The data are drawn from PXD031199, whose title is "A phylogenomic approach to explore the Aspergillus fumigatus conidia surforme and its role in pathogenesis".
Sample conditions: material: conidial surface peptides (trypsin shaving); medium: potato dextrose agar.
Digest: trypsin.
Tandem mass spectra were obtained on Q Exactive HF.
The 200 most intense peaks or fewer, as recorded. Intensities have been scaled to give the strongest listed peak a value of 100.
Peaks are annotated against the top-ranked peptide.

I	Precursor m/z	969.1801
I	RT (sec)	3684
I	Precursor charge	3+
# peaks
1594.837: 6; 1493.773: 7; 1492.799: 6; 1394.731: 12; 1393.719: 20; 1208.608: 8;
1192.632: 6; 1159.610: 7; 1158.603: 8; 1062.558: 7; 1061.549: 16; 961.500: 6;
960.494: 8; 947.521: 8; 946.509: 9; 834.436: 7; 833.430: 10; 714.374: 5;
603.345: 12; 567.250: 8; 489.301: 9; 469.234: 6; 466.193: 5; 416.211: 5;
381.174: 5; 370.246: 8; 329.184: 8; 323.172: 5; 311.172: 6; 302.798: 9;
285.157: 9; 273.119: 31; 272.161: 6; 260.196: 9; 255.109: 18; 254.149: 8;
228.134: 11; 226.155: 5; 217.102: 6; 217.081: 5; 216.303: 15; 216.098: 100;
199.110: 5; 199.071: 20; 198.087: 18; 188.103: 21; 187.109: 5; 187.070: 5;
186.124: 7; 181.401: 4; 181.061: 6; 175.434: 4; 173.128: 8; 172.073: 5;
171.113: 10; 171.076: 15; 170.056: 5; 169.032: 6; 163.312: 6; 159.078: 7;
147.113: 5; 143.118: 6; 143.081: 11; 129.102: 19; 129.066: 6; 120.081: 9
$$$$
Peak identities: 147.113 is y_1, 260.196 is y_2, 489.301 is y_4, 603.345 is y_5, 833.430 is y_7, 946.509 is y_8, 1061.549 is y_9, 1208.608 is y_10, 1393.719 is y_12, 1492.799 is y_13, 216.098 is b_2, 273.119 is b_3, 714.374 is b_7, 129.102 is y_1-H2O, 370.246 is y_3-H2O, 198.087 is b_2-H2O, 199.071 is b_2-NH3, 255.109 is b_3-H2O, 469.234 is b_5-H2O, 188.103 is a_2, 143.118 is int(GL-CO), 159.078 is int(TG), 171.113 is int(GL), 186.124 is int(GK), 228.134 is int(NL), 254.149 is int(TGL-H2O), 272.161 is int(TGL), 285.157 is int(LNG), 311.172 is int(LTN-H2O), 329.184 is int(LTN), 416.211 is int(SLNT), 120.081 is Imm-F, 217.102 is b_2 M+1, 834.436 is y_7 M+1, 1062.558 is y_9 M+1, 1394.731 is y_12 M+1
Proposed sequence: NTGLTNLNGISLNTVGKFDITENTQLK
Conf.: 0.99
Modified residues: none; Molecular formula: C125H209N35O44; Calculated mass: 2904.5193 Da; Precursor error: -0.3 ppm; Share of listed intensity explained: 70%; Bond coverage: 13 of 26; Observed mass: 2904.518 Da